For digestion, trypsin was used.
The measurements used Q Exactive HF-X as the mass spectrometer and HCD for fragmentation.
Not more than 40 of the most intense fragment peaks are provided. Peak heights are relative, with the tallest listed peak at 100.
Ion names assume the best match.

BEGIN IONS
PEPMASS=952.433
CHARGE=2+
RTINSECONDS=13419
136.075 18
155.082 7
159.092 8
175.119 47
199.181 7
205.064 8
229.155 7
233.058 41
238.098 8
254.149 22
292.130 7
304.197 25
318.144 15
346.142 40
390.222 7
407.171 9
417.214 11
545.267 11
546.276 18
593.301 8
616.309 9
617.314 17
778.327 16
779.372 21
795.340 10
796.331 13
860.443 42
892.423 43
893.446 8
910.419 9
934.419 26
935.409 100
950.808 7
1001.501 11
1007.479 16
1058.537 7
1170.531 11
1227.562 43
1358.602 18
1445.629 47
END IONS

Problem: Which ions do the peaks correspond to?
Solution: y1 = 175.119, y5 = 593.301, y7 = 779.372, y9 = 1007.479, y10 = 1170.531, y11 = 1227.562, y12 = 1358.602, y13 = 1445.629, b2 = 233.058, b3 = 346.142, a2 = 205.064, a3 = 318.144, imm. Y = 136.075

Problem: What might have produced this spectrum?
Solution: AC(+58.01)LISMGYDLGEAEFAR
Assignment confidence: 99%

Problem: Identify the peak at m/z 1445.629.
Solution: The annotation at m/z 1445.629 is y13, which stands for the last 13 residues (SMGYDLGEAEFAR), charge 1+.